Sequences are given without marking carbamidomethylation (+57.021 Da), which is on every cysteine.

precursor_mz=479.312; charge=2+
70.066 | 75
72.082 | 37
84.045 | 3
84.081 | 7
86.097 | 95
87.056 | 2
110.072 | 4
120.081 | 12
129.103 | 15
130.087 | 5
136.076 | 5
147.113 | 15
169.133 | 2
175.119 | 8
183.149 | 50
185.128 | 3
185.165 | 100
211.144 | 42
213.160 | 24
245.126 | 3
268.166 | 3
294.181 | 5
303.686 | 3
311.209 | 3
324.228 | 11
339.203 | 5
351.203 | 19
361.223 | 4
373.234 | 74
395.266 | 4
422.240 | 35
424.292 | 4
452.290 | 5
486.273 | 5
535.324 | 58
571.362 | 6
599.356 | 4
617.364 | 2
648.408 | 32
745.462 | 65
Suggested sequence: LVPLIAGFK
ID confidence: 0.99
Not ruled out: n/a
Modified residues: none
Chemical formula: C48H80N10O10
Explained intensity: 93%
Bonds covered: 7 of 8
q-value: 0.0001
Observed mass: 956.609 Da
Peaks accounted for:
185.165	a2
86.097	immonium L/I
70.066	immonium P
373.234	y7(2+)
745.462	y7
535.324	y5
183.149	int PL-28
211.144	int PL
72.082	immonium V
422.240	y4
648.408	y6
213.160	b2
351.203	y3
147.113	y1
129.103	y1-18
120.081	immonium F
324.228	int PLI
84.081	immonium K-17
452.290	int PLIAG
130.087	y1-17
294.181	y2
395.266	int PLIA
599.356	int PLIAGF
268.166	y5(2+)
185.128	int IA

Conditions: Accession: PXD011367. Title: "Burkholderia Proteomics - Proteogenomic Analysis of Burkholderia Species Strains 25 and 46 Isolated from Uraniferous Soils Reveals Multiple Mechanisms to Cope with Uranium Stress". Species of origin: Burkholderia sp. H5.7(2011). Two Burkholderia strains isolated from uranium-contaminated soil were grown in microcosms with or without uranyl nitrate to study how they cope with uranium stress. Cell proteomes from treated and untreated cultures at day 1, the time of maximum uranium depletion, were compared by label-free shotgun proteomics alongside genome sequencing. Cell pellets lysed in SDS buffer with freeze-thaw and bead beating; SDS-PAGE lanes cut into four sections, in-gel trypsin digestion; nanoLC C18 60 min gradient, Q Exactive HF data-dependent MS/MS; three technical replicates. Conditions of this sample: strain: SRS-46; genome: SAMN08567954; material: cells; treatment: untreated (no uranium); dose: 0 µM uranium; time: 1 day; medium: 4 M medium with 0.04% yeast extract. Digestion enzyme: trypsin.